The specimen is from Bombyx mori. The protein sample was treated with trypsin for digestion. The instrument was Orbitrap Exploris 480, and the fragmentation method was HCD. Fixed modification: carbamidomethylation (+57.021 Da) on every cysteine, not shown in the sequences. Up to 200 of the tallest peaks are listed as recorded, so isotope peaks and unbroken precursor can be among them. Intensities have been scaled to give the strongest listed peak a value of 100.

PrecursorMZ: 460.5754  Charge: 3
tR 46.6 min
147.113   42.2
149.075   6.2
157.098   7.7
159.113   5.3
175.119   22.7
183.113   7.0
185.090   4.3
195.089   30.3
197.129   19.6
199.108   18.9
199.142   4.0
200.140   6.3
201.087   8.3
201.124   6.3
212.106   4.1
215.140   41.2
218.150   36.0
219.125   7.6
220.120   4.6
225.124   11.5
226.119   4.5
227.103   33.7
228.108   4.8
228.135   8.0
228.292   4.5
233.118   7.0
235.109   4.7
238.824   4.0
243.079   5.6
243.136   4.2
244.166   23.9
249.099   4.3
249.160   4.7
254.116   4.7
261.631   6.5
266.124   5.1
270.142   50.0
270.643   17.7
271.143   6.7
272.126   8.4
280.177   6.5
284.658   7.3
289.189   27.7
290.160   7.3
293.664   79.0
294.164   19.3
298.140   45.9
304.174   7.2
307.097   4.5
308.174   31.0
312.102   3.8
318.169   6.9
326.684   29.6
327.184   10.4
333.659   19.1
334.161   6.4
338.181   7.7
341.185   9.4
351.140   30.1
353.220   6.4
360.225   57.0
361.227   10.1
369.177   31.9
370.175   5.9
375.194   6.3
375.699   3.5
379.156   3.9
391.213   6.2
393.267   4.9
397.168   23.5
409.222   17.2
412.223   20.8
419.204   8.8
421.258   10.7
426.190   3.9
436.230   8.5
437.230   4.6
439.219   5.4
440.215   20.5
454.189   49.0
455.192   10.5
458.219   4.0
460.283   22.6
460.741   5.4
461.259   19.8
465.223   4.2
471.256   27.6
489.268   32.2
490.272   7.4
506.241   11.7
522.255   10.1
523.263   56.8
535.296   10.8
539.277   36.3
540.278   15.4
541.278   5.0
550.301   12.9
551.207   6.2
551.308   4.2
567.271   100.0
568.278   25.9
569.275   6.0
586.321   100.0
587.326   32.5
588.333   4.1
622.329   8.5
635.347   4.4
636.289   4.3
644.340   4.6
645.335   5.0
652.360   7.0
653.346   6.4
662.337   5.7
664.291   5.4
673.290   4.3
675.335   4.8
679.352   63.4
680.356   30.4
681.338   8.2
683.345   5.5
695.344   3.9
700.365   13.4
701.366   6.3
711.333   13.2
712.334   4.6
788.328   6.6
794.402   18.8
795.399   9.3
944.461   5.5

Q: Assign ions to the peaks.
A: 147.11 y1+, 218.15 y2+, 289.19 y3+, 360.23 y4+, 489.27 y5+, 586.32 y6+, 293.66 y6++, 700.37 y7+, 397.17 b3+, 454.19 b4+, 567.27 b5+, 794.40 b7+, 200.14 y2-H2O+, 201.12 y2-NH3+, 471.26 y5-H2O+, 284.66 y6-H2O++, 683.35 y7-NH3+, 243.08 b2-NH3+, 379.16 b3-H2O+, 426.19 a4+, 539.28 a5+, 254.12 internal-EAA-H2O, 272.13 internal-EAA, 298.14 internal-PEA, 308.17 internal-HGL, 369.18 internal-PEAA, 421.26 internal-HGLI, 436.23 internal-QHGL, 440.22 internal-PEAAA, 294.16 y6++ isotope, 361.23 y4+ isotope, 437.23 internal-QHGL isotope, 455.19 b4+ isotope, 490.27 y5+ isotope, 540.28 a5+ isotope, 541.28 a5+ 2nd isotope, 568.28 b5+ isotope, 587.33 y6+ isotope, 588.33 y6+ 2nd isotope, 701.37 y7+ isotope, 795.40 b7+ isotope

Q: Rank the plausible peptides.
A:
* MQHGLINPEAAAK (confidence 0.99)
Probably co-isolated: ELGVNAYR/2 at m/z 461.25, with 175.12 y1+, 243.14 b2+, 338.18 y2+, 409.22 y3+, 523.26 y4+, 622.33 y5+, 679.35 y6+